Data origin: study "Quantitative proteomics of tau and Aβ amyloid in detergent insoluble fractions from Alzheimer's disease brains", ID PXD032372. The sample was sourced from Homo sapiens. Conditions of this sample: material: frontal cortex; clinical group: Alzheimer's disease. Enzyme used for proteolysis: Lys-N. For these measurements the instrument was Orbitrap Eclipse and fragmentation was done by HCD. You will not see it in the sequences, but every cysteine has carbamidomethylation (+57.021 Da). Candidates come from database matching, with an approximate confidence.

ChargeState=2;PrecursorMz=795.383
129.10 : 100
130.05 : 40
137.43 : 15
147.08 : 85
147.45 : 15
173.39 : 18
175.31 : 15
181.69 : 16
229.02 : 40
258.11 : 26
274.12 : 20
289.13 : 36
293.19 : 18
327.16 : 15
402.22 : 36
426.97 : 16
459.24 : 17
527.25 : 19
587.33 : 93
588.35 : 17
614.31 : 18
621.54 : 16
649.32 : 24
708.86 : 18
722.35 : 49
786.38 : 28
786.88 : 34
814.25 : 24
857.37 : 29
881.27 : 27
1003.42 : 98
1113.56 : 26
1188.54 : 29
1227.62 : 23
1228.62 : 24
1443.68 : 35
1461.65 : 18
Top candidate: KCIGKPGGSLDNSEQ
Match confidence: high
Cleavages seen: 8 of 14 | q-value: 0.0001 | Protein: Mitochondrial import inner membrane translocase subunit Tim13 (TIMM13, Q9Y5L4) | Residues: 49-63 | Taxon: Homo sapiens | Precursor neutral mass: 1588.751 Da | Order not fixed by the main ion series: P6-D11, S13-E14
Marked peaks:
147.08  y1+
1003.42  y10+
1188.54  y12+
1461.65  y14+
289.13  b2+
402.22  b3+
459.24  b4+
587.33  b5+
1113.56  b11+
1227.62  b12+
614.31  b12++
1443.68  b14+
722.35  b14++
130.05  y1-NH3+
258.11  y2-H2O+
649.32  b13-NH3++
786.38  p-H2O++
786.88  p-NH3++
274.12  int(CI)
527.25  int(PGGSLD)
1228.62  b12+ 13C